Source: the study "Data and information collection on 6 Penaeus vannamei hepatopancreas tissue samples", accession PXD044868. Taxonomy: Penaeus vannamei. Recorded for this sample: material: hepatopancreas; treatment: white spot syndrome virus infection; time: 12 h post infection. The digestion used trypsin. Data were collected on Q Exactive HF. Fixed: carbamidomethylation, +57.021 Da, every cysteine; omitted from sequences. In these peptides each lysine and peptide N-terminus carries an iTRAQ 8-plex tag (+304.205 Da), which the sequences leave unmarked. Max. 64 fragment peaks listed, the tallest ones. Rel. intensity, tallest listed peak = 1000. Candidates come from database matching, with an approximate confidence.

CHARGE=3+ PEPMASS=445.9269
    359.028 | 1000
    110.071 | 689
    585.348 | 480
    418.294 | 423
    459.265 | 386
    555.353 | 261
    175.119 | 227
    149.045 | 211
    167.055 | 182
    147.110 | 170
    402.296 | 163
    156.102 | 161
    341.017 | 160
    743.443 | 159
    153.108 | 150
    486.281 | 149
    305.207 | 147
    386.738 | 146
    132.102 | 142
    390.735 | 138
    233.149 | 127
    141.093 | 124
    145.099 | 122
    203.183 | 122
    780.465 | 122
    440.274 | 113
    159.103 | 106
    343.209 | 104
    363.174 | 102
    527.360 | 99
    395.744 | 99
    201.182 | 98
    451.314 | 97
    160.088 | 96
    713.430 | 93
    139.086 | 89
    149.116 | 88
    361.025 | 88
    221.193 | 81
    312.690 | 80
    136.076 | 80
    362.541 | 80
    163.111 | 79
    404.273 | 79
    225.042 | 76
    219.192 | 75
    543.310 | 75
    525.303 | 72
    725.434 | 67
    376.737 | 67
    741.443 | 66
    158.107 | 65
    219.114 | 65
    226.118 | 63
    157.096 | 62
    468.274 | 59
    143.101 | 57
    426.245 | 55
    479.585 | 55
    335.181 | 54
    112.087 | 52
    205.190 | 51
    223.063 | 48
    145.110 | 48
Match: LHPQHVSTL
Confidence: 99%
Next best: none in contention
PTMs: only the fixed ones
Elemental formula: C53[13C]7H98N17[15N]O16
Monoisotopic mass: 1334.7613 Da
Precursor error: -1.8 ppm
Matched intensity: 28%
Bond coverage: 6 of 8
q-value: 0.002
From protein: Uncharacterized protein (C7M84_022289, A0A3R7MS62)
Organism: Penaeus vannamei
Measured neutral mass: 1334.759 Da
Peptide ends: one end was not made by the enzyme
Stretches of unproven order: P3-Q4, V6-S7
Fragment assignments:
132.102: y1
233.149: y2
418.294: b1
555.353: b2
780.465: b4
390.735: b4 2+
459.265: b5 2+
543.310: b7-H2O 2+
527.360: a2
363.174: internal HPQ
110.071: imm. H